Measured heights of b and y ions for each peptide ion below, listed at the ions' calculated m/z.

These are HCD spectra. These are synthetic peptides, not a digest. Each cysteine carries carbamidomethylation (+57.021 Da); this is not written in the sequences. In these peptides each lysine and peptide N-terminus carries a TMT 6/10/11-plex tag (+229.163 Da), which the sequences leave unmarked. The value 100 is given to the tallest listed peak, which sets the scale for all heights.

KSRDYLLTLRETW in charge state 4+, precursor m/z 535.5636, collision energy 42
	1194.652   5 [y(9)]
	1031.588   3 [y(8)]
	918.504   19 [y(7)]
	805.420   41 [y(6)]
	774.979   4 [b(9)++]
	718.437   14 [b(8)++]
	704.373   16 [y(5)]
	667.913   15 [b(7)++]
	611.371   22 [b(6)++]
	591.289   8 [y(4)]
	569.022   3 [b(10)+++]
	554.829   21 [b(5)++]
	516.989   7 [b(9)+++]
	479.294   14 [b(8)+++]
	473.298   42 [b(4)++]
	445.611   14 [b(7)+++]
	415.784   5 [b(3)++]
	407.917   16 [b(6)+++]
	370.222   15 [b(5)+++]
	337.734   3 [b(2)++]
	315.868   100 [b(4)+++]
	306.145   8 [y(2)]
	294.218   5 [b(1)++]
	277.525   7 [b(3)+++]
	205.097   19 [y(1)]

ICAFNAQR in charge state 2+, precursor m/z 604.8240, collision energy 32
	1034.529   36 [b(7)]
	906.471   44 [b(6)]
	866.394   81 [y(7)]
	835.433   50 [b(5)]
	721.390   38 [b(4)]
	706.363   15 [y(6)]
	635.326   8 [y(5)]
	574.322   48 [b(3)]
	503.285   19 [b(2)]
	488.258   6 [y(4)]
	374.215   5 [y(3)]
	343.254   39 [b(1)]
	175.119   100 [y(1)]

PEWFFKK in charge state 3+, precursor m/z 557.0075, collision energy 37
	1342.792   5 [y(6)]
	1213.750   5 [y(5)]
	1027.670   15 [y(4)]
	936.482   7 [b(5)]
	880.602   22 [y(3)]
	789.413   24 [b(4)]
	733.534   17 [y(2)]
	671.900   23 [y(6)++]
	647.373   20 [b(6)++]
	642.345   28 [b(3)]
	607.379   100 [y(5)++]
	514.339   37 [y(4)++]
	456.266   68 [b(2)]
	440.805   22 [y(3)++]
	376.276   62 [y(1)]
	367.270   12 [y(2)++]

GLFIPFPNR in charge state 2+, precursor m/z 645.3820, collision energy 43
	1003.572   2 [y(8)]
	904.549   5 [b(6)]
	890.488   5 [y(7)]
	757.481   2 [b(5)]
	743.420   5 [y(6)]
	660.428   58 [b(4)]
	630.336   31 [y(5)]
	547.344   100 [b(3)]
	533.283   4 [y(4)]
	400.276   53 [b(2)]
	386.215   22 [y(3)]
	289.162   2 [y(2)]
	287.192   33 [b(1)]
	175.119   42 [y(1)]

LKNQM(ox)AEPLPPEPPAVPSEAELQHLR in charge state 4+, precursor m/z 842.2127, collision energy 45
	1543.823   4 [y(14)]
	1499.866   4 [b(9)]
	1446.770   11 [y(13)]
	1386.781   2 [b(8)]
	1350.720   3 [b(21)++]
	1349.717   5 [y(12)]
	1289.729   10 [b(7)]
	1278.680   7 [y(11)]
	1179.612   100 [y(10)]
	1160.686   3 [b(6)]
	1089.649   3 [b(5)]
	1082.559   24 [y(9)]
	995.527   11 [y(8)]
	942.614   14 [b(4)]
	866.484   26 [y(7)]
	814.555   11 [b(3)]
	798.963   1 [b(10)++]
	795.447   9 [y(6)]
	772.415   3 [y(14)++]
	750.436   29 [b(9)++]
	700.512   9 [b(2)]
	693.894   34 [b(8)++]
	666.405   23 [y(5)]
	645.368   80 [b(7)++]
	590.309   5 [y(10)++]
	580.847   25 [b(6)++]
	553.320   10 [y(4)]
	545.328   28 [b(5)++]
	541.783   2 [y(9)++]
	471.810   33 [b(4)++]
	425.262   13 [y(3)]
	407.781   6 [b(3)++]
	350.760   3 [b(2)++]
	343.254   7 [b(1)]
	288.203   9 [y(2)]
	175.119   21 [y(1)]

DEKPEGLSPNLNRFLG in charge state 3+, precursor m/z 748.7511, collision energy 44
	1413.749   27 [y(13)]
	1316.696   5 [y(12)]
	1187.653   22 [y(11)]
	1130.632   6 [y(10)]
	1114.615   6 [b(6)]
	1017.548   16 [y(9)]
	930.516   36 [y(8)]
	833.463   7 [y(7)]
	831.498   12 [b(3)]
	763.417   36 [b(10)++]
	719.420   12 [y(6)]
	657.869   48 [b(8)++]
	614.353   39 [b(7)++]
	606.336   11 [y(5)]
	557.811   68 [b(6)++]
	529.300   44 [b(5)++]
	492.293   15 [y(4)]
	474.240   59 [b(2)]
	464.779   4 [b(4)++]
	416.252   31 [b(3)++]
	345.197   100 [b(1)]
	189.123   8 [y(2)]

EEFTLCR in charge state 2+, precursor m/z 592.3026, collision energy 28
	1009.486   24 [b(6)]
	849.456   51 [b(5)]
	825.392   25 [y(6)]
	736.371   48 [b(4)]
	696.350   30 [y(5)]
	635.324   26 [b(3)]
	549.281   9 [y(4)]
	488.255   41 [b(2)]
	448.234   7 [y(3)]
	359.213   29 [b(1)]
	335.150   8 [y(2)]
	175.119   100 [y(1)]